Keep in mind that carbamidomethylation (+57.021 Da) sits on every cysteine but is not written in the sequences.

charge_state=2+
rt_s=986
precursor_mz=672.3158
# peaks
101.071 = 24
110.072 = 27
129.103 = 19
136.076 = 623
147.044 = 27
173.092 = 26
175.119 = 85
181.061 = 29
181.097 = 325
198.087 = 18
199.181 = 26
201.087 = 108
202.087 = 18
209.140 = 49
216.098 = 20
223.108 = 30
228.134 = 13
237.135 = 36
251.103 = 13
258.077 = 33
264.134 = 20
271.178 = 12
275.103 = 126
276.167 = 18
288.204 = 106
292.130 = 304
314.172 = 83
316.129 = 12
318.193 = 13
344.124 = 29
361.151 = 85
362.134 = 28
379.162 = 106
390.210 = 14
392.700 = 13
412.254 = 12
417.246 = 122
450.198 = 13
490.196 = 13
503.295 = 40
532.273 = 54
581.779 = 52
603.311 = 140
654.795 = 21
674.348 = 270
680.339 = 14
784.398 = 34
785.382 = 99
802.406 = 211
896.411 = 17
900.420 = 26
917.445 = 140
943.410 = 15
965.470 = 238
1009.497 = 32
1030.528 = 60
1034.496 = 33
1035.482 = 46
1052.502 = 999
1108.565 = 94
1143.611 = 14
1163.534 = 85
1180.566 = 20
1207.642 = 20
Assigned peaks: 175.12 (y1+ +R) | 288.20 (y2+ +L) | 417.25 (y3+ +E) | 532.27 (y4+ +D) | 603.31 (y5+ +A) | 674.35 (y6+ +A) | 802.41 (y7+ +Q) | 965.47 (y8+ +Y) | 1052.50 (y9+ +S) | 1180.57 (y10+ +Q) | 292.13 (b2+ +YQ) | 379.16 (b3+ +S) | 271.18 (y2-NH3+) | 784.40 (y7-H2O+) | 785.38 (y7-NH3+) | 392.70 (y7-H2O++) | 1034.50 (y9-H2O+) | 1035.48 (y9-NH3+) | 1163.53 (y10-NH3+) | 581.78 (y10-H2O++) | 275.10 (b2-NH3+) | 361.15 (b3-H2O+) | 362.13 (b3-NH3+) | 264.13 (a2+) | 198.09 (QS-H2O internal) | 216.10 (QS internal) | 223.11 (SY-CO internal) | 251.10 (SY internal) | 450.20 (SYQA internal) | 101.07 (imm(Q)) | 136.08 (imm(Y))
Suggested sequence: YQSYQAADELR
How sure: 0.99
Not ruled out: none close
Modified residues: none
Calculated monoisotopic mass: 1342.6153 Da
Mass error: +1.3 ppm
Bonds covered: 10 of 10
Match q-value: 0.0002
Source protein: Methyl-accepting chemotaxis protein (VC_A0906, Q9KL42)
Taxon: Vibrio cholerae
Apparently also in the isolation window: AEIINQGDINTR, charge 2, m/z 672.35; its peaks: 201.09 (b2+) | 276.17 (y2+) | 314.17 (b3+) | 390.21 (y3+) | 503.30 (y4+) | 917.45 (y8+) | 1030.53 (y9+) | 1143.61 (y10+)

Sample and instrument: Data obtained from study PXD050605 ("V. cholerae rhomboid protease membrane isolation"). Species sampled: Vibrio cholerae O1 biovar El Tor str. N16961. Experimental condition: strain: N16961; material: membrane fraction; fraction: gel band 10. Proteins were subjected to digestion with trypsin. The spectra were recorded on Orbitrap Fusion Lumos.